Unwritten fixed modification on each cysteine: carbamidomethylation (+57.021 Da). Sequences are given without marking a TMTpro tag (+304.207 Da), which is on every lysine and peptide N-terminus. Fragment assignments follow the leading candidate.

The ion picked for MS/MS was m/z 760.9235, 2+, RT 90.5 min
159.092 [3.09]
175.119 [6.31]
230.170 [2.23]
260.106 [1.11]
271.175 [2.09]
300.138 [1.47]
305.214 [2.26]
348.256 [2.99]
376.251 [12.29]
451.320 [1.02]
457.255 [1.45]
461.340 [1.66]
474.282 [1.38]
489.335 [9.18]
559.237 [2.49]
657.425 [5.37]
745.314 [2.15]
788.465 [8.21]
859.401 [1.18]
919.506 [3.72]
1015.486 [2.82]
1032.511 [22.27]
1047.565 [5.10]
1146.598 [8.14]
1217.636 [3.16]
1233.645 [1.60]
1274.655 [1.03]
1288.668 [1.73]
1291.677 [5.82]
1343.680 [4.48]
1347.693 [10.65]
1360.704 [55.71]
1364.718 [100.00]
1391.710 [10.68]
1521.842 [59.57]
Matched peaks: imm(W) 159.092; y1 175.119; y2-17 271.175; internal PAM 300.138; cleaved tag 305.214; a1 348.256; b1 376.251; y3-17 457.255; a2 461.340; y3 474.282; b2 489.335; internal PAMMQ 559.237; b4 657.425; internal PAMMQW 745.314; b5 788.465; b6 919.506; y8-17 1015.486; y8 1032.511; b7 1047.565; b8 1233.645
Best candidate: ALPAMMQWIR - almost certain, 99%
Modified residues: only the fixed ones | Theoretical neutral mass: 1519.8328 Da | Precursor error: -0.2 ppm | Share of listed intensity explained: 27% | Backbone bonds with an ion: 8 of 9 | Protein match: Phosphatidylinositol-specific phospholipase C, X domain containing 3 (Plcxd3, D4A1H2) | Residues whose order the peaks leave open: P3-A4

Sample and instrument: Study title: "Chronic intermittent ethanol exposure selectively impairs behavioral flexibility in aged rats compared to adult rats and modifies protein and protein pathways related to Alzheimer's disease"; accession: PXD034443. The analysed material came from Rattus norvegicus. The sample: material: hippocampus; time: young adult (8 weeks old at start); tmt mix: ethanol gavage and water gavage rats; fraction: 24. Proteins were subjected to digestion with trypsin. Measured on Q Exactive HF.